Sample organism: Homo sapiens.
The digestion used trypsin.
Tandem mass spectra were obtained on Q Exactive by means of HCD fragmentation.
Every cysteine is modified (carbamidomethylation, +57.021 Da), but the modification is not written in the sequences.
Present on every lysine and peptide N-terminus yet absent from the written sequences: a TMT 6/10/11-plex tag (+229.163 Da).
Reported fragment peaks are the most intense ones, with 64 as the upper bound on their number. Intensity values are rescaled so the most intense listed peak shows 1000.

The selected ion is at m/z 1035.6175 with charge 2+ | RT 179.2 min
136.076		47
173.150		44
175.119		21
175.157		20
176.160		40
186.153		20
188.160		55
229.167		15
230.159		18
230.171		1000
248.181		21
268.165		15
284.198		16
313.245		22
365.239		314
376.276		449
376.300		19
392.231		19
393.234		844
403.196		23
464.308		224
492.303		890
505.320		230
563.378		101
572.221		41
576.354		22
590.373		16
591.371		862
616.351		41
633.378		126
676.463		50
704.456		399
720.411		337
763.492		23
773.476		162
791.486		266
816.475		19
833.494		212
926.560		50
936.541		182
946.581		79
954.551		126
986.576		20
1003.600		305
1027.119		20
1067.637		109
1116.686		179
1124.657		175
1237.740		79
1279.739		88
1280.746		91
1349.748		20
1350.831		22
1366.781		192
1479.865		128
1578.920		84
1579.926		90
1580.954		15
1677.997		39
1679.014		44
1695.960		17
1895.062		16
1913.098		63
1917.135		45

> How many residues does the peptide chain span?
Length: 14 residues.

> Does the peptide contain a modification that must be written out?
No, none.

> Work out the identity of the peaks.
136.08 [Imm-Y], 230.17 [tag ion], 284.20 [LGL internal], 365.24 [a1], 376.28 [y1], 393.23 [b1], 464.31 [a2], 492.30 [b2], 505.32 [y2], 563.38 [a3], 591.37 [b3], 616.35 [y3-17], 633.38 [y3], 676.46 [a4], 704.46 [b4], 720.41 [y4], 763.49 [a5], 773.48 [b5-18], 791.49 [b5], 816.48 [y5-17], 833.49 [y5], 926.56 [a6], 936.54 [b6-18], 946.58 [y6], 954.55 [b6], 986.58 [y7-17], 1003.60 [y7], 1067.64 [b7], 1116.69 [y8], 1124.66 [b8], 1237.74 [b9], 1279.74 [y9], 1280.75 [y9+i], 1349.75 [y10-17], 1350.83 [b10], 1366.78 [y10], 1479.87 [y11], 1578.92 [y12], 1579.93 [y12+i], 1678.00 [y13], 1679.01 [y13+i]

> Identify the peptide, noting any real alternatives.
YVVLSYLGLLSQEK
Estimated confidence: 99%
Other contenders: n/a

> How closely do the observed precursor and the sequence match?
From the calculated m/z, 1035.6162, an error of +1.3 ppm follows.

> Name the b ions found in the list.
b1, b2, b3, b4, b5, b6, b7, b8, b9 and b10.

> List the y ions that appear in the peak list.
y1, y2, y3, y4, y5, y6, y7, y8, y9, y10, y11, y12 and y13.